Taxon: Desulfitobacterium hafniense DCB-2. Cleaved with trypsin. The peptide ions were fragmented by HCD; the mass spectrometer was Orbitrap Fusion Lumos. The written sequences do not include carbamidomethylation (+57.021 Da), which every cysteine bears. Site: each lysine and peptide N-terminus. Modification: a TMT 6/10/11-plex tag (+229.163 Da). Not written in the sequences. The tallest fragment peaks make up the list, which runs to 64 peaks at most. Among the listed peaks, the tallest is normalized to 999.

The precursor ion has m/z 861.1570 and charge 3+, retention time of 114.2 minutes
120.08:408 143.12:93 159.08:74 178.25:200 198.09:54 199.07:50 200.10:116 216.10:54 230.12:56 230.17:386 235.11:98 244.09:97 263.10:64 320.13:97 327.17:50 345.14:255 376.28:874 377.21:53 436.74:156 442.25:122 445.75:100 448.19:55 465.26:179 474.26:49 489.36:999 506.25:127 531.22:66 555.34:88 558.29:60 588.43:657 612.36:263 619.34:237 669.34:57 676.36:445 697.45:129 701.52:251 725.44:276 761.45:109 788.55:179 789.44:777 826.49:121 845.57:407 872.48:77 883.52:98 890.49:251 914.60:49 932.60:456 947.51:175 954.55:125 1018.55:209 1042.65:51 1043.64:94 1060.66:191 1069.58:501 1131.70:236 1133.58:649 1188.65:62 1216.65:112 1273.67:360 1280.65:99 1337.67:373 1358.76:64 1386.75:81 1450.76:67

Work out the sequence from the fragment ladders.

A neutral mass of 2580.449 Da follows from the precursor at m/z 861.1570 with charge 3+.

Reading the y ions from the C-terminus, with water plus a proton (19.018) as the start:
y1 376.28: +357.26 = K(+229.16)
y2 489.36: +113.08 = L/I
y3 588.43: +99.07 = V
y4 701.52: +113.09 = L/I
y5 788.55: +87.03 = S
y6 845.57: +57.02 = G
y7 932.60: +87.03 = S
y8 1060.66: +128.06 = Q
y9 1131.70: +71.04 = A
Last y ion to MH+: 1449.76 = a stretch of undetermined residues

The b ladder begins at 1.007 (a proton) and is read from the N-terminus:
b1 377.21: +376.20 = M(+15.99) with the terminal +229.16
b2 506.25: +129.04 = E
b3 619.34: +113.09 = L/I
b4 676.36: +57.02 = G
b5 789.44: +113.08 = L/I
b6 890.49: +101.05 = T
b7 947.51: +57.02 = G
b8 1018.55: +71.04 = A
b9 1133.58: +115.03 = D
b10 1280.65: +147.07 = F
b11 1337.67: +57.02 = G
b12 1450.76: +113.09 = L/I

M[+15.9949]ELGITGADFGIAQSGSLVLK, calculated mass 2580.424 Da, is the peptide that was matched. The masses do not tell L from I, so that choice is not read from the ladders.

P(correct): 0.99
Assigned peaks:
- 120.08: immonium F
- 159.08: int. TG
- 198.09: int. QS-H2O
- 200.10: int. AQ
- 216.10: int. QS
- 230.12: int. TGA
- 230.17: cleaved tag
- 235.11: int. DF-CO
- 244.09: int. GAD
- 263.10: int. DF
- 320.13: int. DFG
- 345.14: int. TGAD
- 376.28: y1
- 377.21: b1
- 442.25: b2-CH4SO
- 489.36: y2
- 506.25: b2
- 555.34: b3-CH4SO
- 588.43: y3
- 612.36: b4-CH4SO
- 619.34: b3
- 676.36: b4
- 701.52: y4
- 725.44: b5-CH4SO
- 761.45: a5
- 788.55: y5
- 789.44: b5
- 826.49: b6-CH4SO
- 845.57: y6
- 872.48: b6-H2O
- 883.52: b7-CH4SO
- 890.49: b6
- 914.60: y7-H2O
- 932.60: y7
- 947.51: b7
- 954.55: b8-CH4SO
- 1018.55: b8
- 1042.65: y8-H2O
- 1043.64: y8-NH3
- 1060.66: y8
- 1069.58: b9-CH4SO
- 1131.70: y9
- 1133.58: b9
- 1216.65: b10-CH4SO
- 1273.67: b11-CH4SO
- 1280.65: b10
- 1337.67: b11
- 1386.75: b12-CH4SO
- 1450.76: b12